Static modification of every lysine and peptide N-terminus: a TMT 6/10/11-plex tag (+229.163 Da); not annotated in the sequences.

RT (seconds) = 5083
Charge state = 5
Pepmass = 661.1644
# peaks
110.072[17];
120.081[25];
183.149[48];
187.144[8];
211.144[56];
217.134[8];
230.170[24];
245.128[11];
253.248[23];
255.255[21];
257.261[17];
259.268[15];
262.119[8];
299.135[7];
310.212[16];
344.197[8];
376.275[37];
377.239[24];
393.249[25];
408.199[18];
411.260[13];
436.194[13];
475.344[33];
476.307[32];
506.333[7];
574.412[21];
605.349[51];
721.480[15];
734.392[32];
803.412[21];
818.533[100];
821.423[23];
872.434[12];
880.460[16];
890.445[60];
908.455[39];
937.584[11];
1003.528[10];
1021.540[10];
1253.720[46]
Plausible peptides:
1. FVEESSIPLVTIFNNEPSNHPFVVK: very strong, 99%
Modifications: only the fixed ones; Elemental formula: C148[13C]8H239N33[15N]2O43; Calculated monoisotopic mass: 3300.7800 Da; Share of listed intensity explained: 84%; Bond coverage: 13 of 24; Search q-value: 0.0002
Identified fragments:
376.275 → y(1)
475.344 → y(2)
574.412 → y(3)
721.480 → y(4)
818.533 → y(5)
1253.720 → y(9)
377.239 → b(1)
476.307 → b(2)
605.349 → b(3)
734.392 → b(4)
821.423 → b(5)
908.455 → b(6)
1021.540 → b(7)
803.412 → b(5)-H2O
890.445 → b(6)-H2O
1003.528 → b(7)-H2O
880.460 → a(6)
183.149 → internal IP-CO
211.144 → internal IP
217.134 → internal PF-CO
245.128 → internal PF
262.119 → internal FN
299.135 → internal PSN
310.212 → internal PLV
344.197 → internal PFV
411.260 → internal SIPL
436.194 → internal PSNH
110.072 → immonium H
120.081 → immonium F
230.170 → whole tag

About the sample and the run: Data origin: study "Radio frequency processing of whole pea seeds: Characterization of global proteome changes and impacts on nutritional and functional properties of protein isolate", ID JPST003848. The sample was prepared from Lathyrus oleraceus subsp. oleraceus. The sample was digested using trypsin. Recorded on Q Exactive.